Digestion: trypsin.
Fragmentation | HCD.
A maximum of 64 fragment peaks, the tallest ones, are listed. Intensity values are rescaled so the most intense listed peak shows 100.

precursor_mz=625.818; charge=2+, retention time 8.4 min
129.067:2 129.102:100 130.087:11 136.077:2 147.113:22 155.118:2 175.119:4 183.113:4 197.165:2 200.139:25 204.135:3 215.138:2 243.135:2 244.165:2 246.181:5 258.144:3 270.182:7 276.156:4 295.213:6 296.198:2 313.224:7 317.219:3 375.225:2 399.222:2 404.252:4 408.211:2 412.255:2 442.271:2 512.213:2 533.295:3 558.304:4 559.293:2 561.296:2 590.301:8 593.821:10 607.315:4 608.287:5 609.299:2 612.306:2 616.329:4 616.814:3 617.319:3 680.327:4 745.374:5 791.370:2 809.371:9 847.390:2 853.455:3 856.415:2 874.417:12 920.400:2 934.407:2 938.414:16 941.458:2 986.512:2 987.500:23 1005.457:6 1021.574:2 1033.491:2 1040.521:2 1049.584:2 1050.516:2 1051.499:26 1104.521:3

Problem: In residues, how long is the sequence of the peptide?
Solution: Length: 11 residues.

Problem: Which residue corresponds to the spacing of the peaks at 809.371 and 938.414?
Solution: Delta = 129.043; match: glutamine (Q) with deamidation (residue mass 129.043).

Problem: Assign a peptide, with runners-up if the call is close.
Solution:
  AKLQ[+0.9840]EM[+15.9949]ESAVK, probability 0.99

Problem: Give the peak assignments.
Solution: 147.113 y1 +K, 246.181 y2 +V, 317.219 y3 +A, 404.252 y4 +S, 533.295 y5 +E, 680.327 y6 +M[+15.9949], 809.371 y7 +E, 938.414 y8 +Q[+0.9840], 1051.499 y9 +L, 590.301 y10^2+ +K, 200.139 b2 +AK, 313.224 b3 +L, 442.271 b4 +Q[+0.9840], 847.390 b7 +EM[+15.9949]E, 1005.457 b9 +SA, 1104.521 b10 +V, 129.102 y1-H2O, 130.087 y1-NH3, 258.144 y5-H2O^2+, 616.329 y6-CH4SO, 745.374 y7-CH4SO, 874.417 y8-CH4SO, 920.400 y8-H2O, 987.500 y9-CH4SO, 1033.491 y9-H2O, 558.304 y10-CH4SO^2+, 183.113 b2-NH3, 295.213 b3-H2O, 296.198 b3-NH3, 941.458 b9-CH4SO, 1040.521 b10-CH4SO, 593.821 precursor-CH4SO^2+, 616.814 precursor-H2O^2+, 215.138 LQ[+0.9840]-CO internal, 243.135 LQ[+0.9840] internal, 617.319 precursor-H2O^2+ isotope

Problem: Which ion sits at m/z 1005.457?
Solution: At m/z 1005.457 the ion is b9, which denotes the first 9 residues (AKLQEMESA), charge 1+.

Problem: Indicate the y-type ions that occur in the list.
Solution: y1, y2, y3, y4, y5, y6, y7, y8, y9 and y10.

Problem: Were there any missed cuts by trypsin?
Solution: Cleavage did not occur after K2; the total is 1.